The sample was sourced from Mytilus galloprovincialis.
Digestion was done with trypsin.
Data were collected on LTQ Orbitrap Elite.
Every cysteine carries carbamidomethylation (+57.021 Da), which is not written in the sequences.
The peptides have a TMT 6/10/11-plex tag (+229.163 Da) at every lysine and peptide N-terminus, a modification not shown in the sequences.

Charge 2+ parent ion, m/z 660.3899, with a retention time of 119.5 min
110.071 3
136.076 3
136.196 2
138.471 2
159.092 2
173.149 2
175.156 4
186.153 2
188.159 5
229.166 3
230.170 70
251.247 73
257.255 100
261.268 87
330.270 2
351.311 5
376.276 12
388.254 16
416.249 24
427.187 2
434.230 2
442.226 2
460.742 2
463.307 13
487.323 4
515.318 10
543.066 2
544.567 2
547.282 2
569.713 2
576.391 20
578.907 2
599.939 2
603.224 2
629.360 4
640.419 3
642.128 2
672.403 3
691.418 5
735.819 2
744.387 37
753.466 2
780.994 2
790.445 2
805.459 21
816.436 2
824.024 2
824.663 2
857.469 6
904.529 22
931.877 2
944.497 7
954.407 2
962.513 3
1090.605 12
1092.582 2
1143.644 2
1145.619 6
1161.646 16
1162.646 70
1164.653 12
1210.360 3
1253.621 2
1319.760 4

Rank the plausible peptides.
- WVNDLSK - firm, 99%

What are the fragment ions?
immonium W at 159.092 | tag ion at 230.170 | y_1 at 376.276 | a_1 at 388.254 | b_1 at 416.249 | int VNDL at 442.226 | y_2 at 463.307 | a_2 at 487.323 | b_2 at 515.318 | y_3 at 576.391 | b_3 at 629.360 | y_4 at 691.418 | b_4 at 744.387 | y_5 at 805.459 | b_5 at 857.469 | y_6 at 904.529 | b_6 at 944.497

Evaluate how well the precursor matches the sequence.
By calculation the m/z is 660.3898, which means an error of +0.1 ppm.